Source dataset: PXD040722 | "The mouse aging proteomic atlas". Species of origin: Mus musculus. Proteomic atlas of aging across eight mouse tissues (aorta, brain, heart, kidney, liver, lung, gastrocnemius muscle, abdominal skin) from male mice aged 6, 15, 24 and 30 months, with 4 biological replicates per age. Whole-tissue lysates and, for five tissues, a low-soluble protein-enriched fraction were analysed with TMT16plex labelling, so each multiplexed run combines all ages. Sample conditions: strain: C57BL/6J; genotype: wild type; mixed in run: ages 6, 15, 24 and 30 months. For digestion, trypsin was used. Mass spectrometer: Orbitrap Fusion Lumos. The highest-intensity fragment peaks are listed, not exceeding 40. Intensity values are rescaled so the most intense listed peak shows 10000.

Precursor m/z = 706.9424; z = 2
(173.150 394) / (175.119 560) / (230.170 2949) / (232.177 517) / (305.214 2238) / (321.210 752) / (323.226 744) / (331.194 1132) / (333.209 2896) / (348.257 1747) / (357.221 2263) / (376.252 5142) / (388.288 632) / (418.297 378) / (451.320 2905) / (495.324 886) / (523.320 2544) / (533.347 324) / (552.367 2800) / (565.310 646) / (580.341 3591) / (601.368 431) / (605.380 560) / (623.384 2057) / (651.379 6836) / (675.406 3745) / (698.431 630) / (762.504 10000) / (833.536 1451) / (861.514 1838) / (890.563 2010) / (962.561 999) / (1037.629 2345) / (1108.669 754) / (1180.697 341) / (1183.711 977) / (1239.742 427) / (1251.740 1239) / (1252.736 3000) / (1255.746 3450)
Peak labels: {"451.32": "y1", "552.37": "y2", "762.50": "y4", "833.54": "y5", "890.56": "y6", "1037.63": "y7", "376.25": "b1", "523.32": "b2", "580.34": "b3", "651.38": "b4", "861.51": "b6", "962.56": "b7", "348.26": "a1", "495.32": "a2", "623.38": "a4", "698.43": "precursor-NH3 2+", "305.21": "tag ion"}
Proposed peptide: (+304.21)-AFGAPLTK(+304.21) 0.99
Mods: a TMTpro tag on the N-terminus and a TMTpro tag on K8
Chemical formula: C54[13C]14H111N11[15N]4O16
Monoisotopic mass: 1411.8684 Da
Precursor error: +1.3 ppm
Intensity explained: 63%
Bond coverage: 6 of 7
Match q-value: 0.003
Peptide ends: one end was not made by the enzyme